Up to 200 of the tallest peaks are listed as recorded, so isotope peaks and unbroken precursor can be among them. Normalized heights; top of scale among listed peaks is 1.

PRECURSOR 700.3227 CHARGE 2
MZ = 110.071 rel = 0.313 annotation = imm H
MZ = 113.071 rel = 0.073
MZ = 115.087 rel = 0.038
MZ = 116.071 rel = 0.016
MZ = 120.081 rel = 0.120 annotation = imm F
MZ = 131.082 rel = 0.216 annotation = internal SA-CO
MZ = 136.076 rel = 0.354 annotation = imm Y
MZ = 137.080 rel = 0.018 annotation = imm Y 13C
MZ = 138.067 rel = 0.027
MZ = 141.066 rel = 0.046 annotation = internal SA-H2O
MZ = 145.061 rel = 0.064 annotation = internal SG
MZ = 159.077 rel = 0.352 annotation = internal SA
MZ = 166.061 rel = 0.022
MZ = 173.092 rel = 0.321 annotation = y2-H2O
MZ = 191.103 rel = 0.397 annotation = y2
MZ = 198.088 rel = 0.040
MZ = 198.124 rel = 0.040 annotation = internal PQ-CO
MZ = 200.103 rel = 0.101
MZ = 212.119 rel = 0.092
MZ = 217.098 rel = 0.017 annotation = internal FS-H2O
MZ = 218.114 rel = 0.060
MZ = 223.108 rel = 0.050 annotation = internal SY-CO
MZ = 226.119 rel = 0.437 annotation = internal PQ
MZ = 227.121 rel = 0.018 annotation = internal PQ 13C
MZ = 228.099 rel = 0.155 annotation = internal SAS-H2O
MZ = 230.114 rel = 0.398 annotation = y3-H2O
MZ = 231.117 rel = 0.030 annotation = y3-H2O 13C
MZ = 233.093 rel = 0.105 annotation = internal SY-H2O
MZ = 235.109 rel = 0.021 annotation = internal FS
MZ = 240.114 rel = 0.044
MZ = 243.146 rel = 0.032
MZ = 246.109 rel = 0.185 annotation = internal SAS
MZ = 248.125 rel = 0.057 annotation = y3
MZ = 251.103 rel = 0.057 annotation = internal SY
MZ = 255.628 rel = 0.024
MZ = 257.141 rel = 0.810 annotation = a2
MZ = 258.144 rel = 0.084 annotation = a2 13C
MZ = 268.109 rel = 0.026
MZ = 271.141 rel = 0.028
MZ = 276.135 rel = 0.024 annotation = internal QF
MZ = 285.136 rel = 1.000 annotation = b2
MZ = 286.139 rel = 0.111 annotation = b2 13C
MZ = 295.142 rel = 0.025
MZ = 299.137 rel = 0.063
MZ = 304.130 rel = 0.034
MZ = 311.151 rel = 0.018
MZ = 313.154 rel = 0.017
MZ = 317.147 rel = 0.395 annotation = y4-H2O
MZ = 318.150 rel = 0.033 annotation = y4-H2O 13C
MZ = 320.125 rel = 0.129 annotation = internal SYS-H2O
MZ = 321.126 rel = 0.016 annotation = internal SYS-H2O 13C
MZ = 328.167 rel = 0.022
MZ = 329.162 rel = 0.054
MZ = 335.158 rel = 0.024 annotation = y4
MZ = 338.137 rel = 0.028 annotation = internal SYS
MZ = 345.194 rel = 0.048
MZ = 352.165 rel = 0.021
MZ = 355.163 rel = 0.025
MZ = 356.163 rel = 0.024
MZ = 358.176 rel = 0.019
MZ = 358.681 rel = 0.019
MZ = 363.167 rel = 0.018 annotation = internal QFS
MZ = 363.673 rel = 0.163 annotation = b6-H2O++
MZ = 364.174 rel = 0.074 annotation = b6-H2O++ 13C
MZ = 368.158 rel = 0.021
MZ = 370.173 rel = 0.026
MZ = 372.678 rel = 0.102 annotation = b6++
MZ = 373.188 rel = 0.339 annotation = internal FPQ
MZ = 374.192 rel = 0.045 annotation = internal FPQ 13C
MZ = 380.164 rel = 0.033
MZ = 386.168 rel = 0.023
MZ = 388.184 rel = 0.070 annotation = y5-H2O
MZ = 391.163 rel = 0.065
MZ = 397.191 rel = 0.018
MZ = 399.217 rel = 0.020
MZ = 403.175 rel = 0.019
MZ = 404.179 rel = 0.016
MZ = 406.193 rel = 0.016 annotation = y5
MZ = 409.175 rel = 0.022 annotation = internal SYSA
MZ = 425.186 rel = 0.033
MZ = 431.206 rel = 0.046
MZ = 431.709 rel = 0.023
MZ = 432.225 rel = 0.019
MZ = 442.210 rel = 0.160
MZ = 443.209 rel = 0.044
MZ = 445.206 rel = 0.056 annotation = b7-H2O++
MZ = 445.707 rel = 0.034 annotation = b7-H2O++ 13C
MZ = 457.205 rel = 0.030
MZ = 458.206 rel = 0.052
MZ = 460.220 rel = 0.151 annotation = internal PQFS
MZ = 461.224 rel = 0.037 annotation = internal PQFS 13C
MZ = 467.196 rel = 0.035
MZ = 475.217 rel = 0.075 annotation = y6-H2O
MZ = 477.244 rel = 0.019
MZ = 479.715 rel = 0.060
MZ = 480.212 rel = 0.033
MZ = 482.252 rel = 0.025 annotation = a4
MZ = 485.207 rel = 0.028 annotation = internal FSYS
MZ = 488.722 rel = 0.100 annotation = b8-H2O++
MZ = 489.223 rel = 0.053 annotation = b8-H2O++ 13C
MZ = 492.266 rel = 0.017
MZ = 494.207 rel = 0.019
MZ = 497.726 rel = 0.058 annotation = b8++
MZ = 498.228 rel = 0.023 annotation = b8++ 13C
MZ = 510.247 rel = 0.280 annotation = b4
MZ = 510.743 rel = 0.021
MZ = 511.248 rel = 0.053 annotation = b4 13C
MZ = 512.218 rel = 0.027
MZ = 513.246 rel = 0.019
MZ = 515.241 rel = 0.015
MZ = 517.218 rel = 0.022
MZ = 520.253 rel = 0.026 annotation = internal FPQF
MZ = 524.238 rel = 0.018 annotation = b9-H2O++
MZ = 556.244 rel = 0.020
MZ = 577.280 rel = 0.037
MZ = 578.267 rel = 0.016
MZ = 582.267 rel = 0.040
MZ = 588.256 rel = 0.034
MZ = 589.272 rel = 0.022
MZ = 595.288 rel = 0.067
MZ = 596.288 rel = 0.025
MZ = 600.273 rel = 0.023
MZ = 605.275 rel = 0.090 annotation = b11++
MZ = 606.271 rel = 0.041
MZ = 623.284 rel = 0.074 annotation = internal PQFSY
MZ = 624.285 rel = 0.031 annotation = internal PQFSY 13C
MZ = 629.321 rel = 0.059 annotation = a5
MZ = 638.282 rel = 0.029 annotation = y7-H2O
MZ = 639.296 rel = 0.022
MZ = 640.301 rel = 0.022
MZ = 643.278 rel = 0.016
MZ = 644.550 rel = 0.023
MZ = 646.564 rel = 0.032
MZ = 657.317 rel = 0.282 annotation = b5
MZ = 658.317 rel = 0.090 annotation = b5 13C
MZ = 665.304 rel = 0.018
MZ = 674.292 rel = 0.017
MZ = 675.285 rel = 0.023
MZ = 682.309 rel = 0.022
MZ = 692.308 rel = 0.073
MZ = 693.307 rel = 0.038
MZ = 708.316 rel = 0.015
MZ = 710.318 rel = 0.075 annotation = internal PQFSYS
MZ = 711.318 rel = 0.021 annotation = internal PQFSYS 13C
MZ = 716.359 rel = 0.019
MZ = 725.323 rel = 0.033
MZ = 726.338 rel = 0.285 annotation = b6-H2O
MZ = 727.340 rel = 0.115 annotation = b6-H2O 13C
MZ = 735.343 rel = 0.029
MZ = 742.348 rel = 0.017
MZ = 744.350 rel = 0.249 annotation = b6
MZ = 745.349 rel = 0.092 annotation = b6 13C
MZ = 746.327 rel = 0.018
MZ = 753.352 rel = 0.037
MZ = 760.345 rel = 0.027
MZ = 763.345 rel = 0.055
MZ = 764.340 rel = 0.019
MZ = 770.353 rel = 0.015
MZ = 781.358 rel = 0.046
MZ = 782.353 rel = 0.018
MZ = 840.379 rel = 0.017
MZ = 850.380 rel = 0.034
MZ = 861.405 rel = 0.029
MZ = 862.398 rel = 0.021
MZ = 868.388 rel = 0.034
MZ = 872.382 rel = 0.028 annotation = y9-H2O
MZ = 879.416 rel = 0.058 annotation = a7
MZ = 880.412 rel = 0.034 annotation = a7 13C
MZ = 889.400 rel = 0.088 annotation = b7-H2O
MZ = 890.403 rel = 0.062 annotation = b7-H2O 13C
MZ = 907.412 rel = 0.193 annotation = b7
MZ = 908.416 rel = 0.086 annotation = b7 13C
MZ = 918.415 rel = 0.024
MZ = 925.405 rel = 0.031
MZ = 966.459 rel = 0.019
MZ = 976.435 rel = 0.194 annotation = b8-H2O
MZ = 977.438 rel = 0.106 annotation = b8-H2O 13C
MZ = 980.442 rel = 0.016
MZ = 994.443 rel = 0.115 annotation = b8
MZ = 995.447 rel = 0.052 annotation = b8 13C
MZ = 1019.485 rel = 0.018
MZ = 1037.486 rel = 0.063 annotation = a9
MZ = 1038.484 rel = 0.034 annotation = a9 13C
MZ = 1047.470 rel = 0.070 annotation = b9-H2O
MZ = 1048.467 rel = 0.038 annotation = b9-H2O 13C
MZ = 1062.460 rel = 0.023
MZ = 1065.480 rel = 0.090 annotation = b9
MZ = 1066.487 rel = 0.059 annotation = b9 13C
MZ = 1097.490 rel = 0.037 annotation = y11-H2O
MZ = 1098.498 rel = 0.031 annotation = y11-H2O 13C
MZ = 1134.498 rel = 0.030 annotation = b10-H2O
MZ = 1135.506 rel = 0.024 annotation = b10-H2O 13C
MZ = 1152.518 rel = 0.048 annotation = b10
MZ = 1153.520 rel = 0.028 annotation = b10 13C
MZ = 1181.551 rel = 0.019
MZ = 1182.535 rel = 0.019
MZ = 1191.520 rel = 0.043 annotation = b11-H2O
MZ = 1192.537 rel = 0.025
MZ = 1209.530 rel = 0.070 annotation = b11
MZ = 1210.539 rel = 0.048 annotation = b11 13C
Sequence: HFPQFSYSASGTA 0.99
Modified residues: none | Mass error: +7.4 ppm | Bonds covered: 9 of 12 | Species: Homo sapiens | Measured neutral mass: 1398.631 Da | Residues whose order the peaks leave open: H1-F2, P3-Q4, T12-A13

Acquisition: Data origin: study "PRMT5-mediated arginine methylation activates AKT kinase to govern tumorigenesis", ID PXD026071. The biological source of the sample is Homo sapiens. Sample details: strain: HEK293T; material: cells; genotype: HA-AKT1 overexpression; time: 48 h post transfection; extract: HA immunoprecipitation, AKT1 gel band. The proteins had been digested by trypsin. Fragmentation: HCD; instrument: Orbitrap Fusion Lumos.